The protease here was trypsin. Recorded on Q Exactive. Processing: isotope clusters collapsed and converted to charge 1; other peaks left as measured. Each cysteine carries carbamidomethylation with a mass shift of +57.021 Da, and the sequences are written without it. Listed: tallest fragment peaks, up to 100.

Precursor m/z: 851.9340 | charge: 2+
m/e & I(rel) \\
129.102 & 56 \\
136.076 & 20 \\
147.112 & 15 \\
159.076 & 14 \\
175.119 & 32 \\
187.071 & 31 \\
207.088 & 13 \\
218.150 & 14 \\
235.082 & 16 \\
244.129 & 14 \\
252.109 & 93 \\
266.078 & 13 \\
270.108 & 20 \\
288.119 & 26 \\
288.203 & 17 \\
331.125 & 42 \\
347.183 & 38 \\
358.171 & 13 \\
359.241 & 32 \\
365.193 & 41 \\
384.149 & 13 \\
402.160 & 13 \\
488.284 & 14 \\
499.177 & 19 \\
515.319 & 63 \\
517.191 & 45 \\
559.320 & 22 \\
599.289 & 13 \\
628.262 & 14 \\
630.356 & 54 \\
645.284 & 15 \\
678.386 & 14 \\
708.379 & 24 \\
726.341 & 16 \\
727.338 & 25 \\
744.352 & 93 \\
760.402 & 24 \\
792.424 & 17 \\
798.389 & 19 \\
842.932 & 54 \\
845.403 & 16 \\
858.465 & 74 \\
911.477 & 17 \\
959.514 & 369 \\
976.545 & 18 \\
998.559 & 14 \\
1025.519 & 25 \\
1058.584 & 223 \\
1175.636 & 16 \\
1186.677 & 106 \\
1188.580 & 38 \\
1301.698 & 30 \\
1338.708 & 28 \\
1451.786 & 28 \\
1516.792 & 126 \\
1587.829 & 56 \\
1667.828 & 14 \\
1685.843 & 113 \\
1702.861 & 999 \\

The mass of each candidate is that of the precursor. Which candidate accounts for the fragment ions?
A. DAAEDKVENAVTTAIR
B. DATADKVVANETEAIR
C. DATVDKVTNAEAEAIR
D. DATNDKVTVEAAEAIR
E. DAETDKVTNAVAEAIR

D, peptide DATNDKVTVEAAEAIR. Compare the matched b and y ions: 6 for A, 9 for B, 10 for C, 21 for D and 8 for E.

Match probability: 0.99
Matched peaks: y1 = 175.12; y2 = 288.20; y3 = 359.24; y4 = 488.28; y5 = 559.32; y6 = 630.36; y8 = 858.47; y9 = 959.51; y10 = 1058.58; y11 = 1186.68; y12 = 1301.70; y13++ = 708.38; y14 = 1516.79; y15 = 1587.83; b2 = 187.07; b3 = 288.12; b4 = 402.16; b5 = 517.19; b6 = 645.28; b7 = 744.35; b8 = 845.40; b3-H2O = 270.11; b4-H2O = 384.15; b5-H2O = 499.18; b6-NH3 = 628.26; b7-H2O = 726.34; b12-H2O++ = 599.29; a2 = 159.08; precursor-H2O++ = 842.93; precursor = 1702.86; internal DK = 244.13; internal TND = 331.13; internal NDK = 358.17